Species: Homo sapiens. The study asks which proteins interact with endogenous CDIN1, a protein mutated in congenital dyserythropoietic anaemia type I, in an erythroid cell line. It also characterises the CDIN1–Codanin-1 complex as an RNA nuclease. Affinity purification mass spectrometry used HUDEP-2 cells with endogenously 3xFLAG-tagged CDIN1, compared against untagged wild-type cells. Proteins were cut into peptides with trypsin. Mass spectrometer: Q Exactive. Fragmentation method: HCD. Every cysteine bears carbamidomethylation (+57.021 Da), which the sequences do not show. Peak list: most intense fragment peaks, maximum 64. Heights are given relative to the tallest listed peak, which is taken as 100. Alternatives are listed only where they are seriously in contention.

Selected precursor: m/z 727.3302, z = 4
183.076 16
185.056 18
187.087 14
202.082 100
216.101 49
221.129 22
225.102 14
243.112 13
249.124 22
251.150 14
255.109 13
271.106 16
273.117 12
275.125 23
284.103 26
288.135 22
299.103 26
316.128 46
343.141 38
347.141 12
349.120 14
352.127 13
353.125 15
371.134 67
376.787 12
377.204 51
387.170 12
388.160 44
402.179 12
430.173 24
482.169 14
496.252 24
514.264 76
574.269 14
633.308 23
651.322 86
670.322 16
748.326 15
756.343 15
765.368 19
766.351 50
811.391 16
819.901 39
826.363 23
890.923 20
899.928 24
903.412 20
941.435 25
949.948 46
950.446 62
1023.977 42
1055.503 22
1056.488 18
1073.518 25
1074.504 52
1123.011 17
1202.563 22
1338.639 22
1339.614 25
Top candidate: SNWEAGNTFTCSVLHEGLHN[Deamidated]HHTEK (confidence 95%)
Mods: deamidation on N20
Calculated mass: 2905.2838 Da
Precursor error: +2.7 ppm
Share of listed intensity explained: 75%
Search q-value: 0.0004
What each peak is:
- 377.204: y3
- 514.264: y4
- 651.322: y5
- 766.351: y6
- 903.412: y7
- 1073.518: y9
- 1202.563: y10
- 1339.614: y11
- 670.322: y11^2
- 819.901: y14^2
- 899.928: y15^2
- 950.446: y16^2
- 1023.977: y17^2
- 1074.504: y18^2
- 202.082: b2
- 388.160: b3
- 496.252: y4-H2O
- 249.124: y4-NH3^2
- 633.308: y5-H2O
- 1055.503: y9-H2O
- 1056.488: y9-NH3
- 811.391: y14-NH3^2
- 890.923: y15-H2O^2
- 941.435: y16-H2O^2
- 1123.011: y19-NH3^2
- 185.056: b2-NH3
- 371.134: b3-NH3
- 216.101: internal NT
- 243.112: internal AGN
- 251.150: internal LH
- 275.125: internal HH
- 288.135: internal WE-CO
- 316.128: internal WE
- 347.141: internal CSV
- 349.120: internal TCS
- 387.170: internal WEA
- 430.173: internal NWE